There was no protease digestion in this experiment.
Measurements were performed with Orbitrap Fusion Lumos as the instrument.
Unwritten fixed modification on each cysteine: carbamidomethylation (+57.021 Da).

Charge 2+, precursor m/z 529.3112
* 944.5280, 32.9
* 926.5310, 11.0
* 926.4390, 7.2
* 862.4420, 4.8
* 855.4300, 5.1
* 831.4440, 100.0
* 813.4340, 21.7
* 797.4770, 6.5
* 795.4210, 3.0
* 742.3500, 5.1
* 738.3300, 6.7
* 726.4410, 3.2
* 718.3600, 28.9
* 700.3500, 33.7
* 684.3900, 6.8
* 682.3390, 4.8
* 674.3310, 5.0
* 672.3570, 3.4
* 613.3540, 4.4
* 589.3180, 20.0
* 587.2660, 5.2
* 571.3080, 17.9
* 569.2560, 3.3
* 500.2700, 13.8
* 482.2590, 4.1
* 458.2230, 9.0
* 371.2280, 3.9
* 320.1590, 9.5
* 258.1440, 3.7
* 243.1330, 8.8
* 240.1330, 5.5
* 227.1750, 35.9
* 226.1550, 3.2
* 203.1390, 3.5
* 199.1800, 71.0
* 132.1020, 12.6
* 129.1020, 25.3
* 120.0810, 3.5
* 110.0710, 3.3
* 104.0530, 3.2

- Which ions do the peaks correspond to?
  132.1020  y1
199.1800  a2
227.1750  b2
240.1330  internal-EK-H2O
243.1330  y2-H2O
258.1440  internal-EK
371.2280  internal-LEK
458.2230  internal-EKEA
500.2700  internal-LEKE
571.3080  y5-H2O
589.3180  y5
700.3500  y6-H2O
718.3600  y6
726.4410  b6
797.4770  b7
813.4340  y7-H2O
831.4440  y7
944.5280  y8

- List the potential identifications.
  1) ILLEKEAEL (prob. 99%)

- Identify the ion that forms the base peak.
  What appears at m/z 831.4440 is y7, namely the last 7 residues (LEKEAEL), charge 1+.

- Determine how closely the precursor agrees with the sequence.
  With a calculated m/z of 529.3106, the error comes to +1.1 ppm.

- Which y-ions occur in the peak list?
  y1, y5, y6, y7 and y8.

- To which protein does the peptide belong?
  Septin-2 (SEPTIN2, Q15019, Homo sapiens), residues 321 to 329.